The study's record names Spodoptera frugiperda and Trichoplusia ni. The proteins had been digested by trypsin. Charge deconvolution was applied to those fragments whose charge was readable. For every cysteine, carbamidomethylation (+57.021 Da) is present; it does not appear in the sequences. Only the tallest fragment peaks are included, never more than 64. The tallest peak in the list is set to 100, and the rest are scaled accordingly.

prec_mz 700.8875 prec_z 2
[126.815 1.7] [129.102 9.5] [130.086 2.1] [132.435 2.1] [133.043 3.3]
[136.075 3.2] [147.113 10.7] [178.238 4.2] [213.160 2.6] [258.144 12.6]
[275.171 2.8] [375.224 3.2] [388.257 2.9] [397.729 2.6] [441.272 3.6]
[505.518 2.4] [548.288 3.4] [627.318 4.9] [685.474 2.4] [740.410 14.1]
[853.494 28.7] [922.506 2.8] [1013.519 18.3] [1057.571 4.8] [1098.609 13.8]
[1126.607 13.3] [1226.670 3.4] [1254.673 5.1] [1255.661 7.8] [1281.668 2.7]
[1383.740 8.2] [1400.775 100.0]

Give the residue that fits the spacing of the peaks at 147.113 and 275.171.
The spacing comes out at 128.058. That corresponds to glutamine (Q), residue mass 128.059.

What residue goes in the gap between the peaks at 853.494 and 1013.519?
The spacing of 160.025 matches cysteine (C) with carbamidomethylation, whose residue mass is 160.031.

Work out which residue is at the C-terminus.
Lysine [K].

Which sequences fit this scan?
RLNENILCLQK
Estimated confidence: confident, 99%

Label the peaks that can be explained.
129.102 y1-H2O | 130.086 y1-NH3 | 133.043 immonium C(cam) | 147.113 y1 | 258.144 y2-NH3 | 275.171 y2 | 388.257 y3 | 548.288 y4 | 627.318 b5 | 740.410 b6 | 853.494 b7 | 1013.519 b8 | 1098.609 a9 | 1126.607 b9 | 1226.670 y10-H2O | 1254.673 b10 | 1400.775 precursor

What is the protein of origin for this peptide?
Uncharacterized protein LOC113494256 (LOC113494256, A0A7E5VJD6, Trichoplusia ni), residues 586 to 596.

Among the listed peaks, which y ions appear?
y1, y2, y3 and y4.

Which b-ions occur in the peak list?
b5, b6, b7, b8, b9 and b10.